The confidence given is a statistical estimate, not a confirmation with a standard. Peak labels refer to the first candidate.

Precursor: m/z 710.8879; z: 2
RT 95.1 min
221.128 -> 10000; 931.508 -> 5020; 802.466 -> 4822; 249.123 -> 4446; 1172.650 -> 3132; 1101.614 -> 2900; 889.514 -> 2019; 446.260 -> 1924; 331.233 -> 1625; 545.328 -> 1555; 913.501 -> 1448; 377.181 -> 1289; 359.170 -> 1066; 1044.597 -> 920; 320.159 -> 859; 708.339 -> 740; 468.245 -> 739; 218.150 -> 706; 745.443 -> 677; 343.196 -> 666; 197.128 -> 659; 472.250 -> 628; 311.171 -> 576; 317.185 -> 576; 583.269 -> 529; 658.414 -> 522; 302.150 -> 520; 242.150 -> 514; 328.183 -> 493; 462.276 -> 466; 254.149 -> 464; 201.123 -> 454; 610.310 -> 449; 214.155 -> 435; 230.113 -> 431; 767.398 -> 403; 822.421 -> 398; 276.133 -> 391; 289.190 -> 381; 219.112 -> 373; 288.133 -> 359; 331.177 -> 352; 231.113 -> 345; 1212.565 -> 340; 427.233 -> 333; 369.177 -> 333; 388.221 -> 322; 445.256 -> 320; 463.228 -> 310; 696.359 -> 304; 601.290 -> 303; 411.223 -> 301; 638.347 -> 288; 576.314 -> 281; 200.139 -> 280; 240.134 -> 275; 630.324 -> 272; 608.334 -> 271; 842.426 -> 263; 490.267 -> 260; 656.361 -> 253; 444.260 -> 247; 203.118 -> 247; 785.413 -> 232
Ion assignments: 200.139 (y2-H2O) | 201.123 (y2-NH3) | 218.150 (y2) | 219.112 (internal FA) | 221.128 (a2) | 231.113 (b2-H2O) | 242.150 (internal AGI) | 249.123 (b2) | 276.133 (internal FAG) | 302.150 (b3-H2O) | 320.159 (b3) | 331.233 (y3) | 359.170 (b4-H2O) | 377.181 (b4) | 446.260 (y4) | 472.250 (b5-H2O) | 490.267 (b5) | 545.328 (y5) | 658.414 (y6) | 745.443 (y7) | 802.466 (y8) | 913.501 (y9-H2O) | 931.508 (y9) | 1044.597 (y10) | 1101.614 (y11) | 1172.650 (y12)
Possible peptides: {"TFAGIEGSIVDLAK": "99%"}
Intensity explained: 74%
Cleavages seen: 11 of 13
From protein: Dihydrolipoyllysine-residue succinyltransferase component of 2-oxoglutarate dehydrogenase complex (sucB, A0A0B6AH74)
Neutral mass: 1419.761 Da

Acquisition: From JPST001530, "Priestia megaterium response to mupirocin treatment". Sampled organism(s): Priestia megaterium NBRC 15308 = ATCC 14581. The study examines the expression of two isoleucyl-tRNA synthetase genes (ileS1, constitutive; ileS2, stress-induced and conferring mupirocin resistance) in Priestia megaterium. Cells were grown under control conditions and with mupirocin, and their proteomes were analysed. Conditions of this sample: strain: NBRC 15308 (ATCC 14581). The peptides result from digestion with trypsin. The instrument was Q Exactive.